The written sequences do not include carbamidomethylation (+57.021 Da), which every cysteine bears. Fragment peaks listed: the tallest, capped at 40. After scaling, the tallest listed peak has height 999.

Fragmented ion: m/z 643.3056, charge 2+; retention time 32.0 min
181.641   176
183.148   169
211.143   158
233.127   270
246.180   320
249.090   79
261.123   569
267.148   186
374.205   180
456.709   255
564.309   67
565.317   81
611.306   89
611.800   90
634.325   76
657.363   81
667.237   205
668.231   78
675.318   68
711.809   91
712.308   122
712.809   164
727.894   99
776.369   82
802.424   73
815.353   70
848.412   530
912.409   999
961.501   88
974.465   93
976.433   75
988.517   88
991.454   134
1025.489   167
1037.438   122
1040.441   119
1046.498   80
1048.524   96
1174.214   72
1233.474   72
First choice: YPLPGM(+15.99)YSDVK
Conf.: very likely
Modified residues: oxidation on M6
Formula: C59H88N12O18S
Precursor error: -7.3 ppm
Explained intensity: 65%
Bonds covered: 5 of 10
Neutral mass: 1284.597 Da
Ions assigned:
246.180  y2+ +VK
611.306  y5+ +YSD
815.353  y7+ +GM(+15.99)
912.409  y8+ +P
456.709  y8++
1025.489  y9+ +L
261.123  b2+ +YP
374.205  b3+ +L
675.318  b6+ +PGM(+15.99)
1040.441  b9+ +YSD
848.412  y8-CH4SO+
961.501  y9-CH4SO+
976.433  b9-CH4SO+
233.127  a2+
183.148  internal PL-CO
211.143  internal PL
667.237  internal PGM(+15.99)YSD

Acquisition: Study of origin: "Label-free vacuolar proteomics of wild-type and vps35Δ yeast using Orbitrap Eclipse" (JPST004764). Material from Saccharomyces cerevisiae was analysed. Experimental condition: strain: BY4741; material: isolated vacuoles; genotype: wild type; time: stationary phase. The protease used was trypsin. The fragmentation method was HCD, and the measurements were made on Orbitrap Eclipse.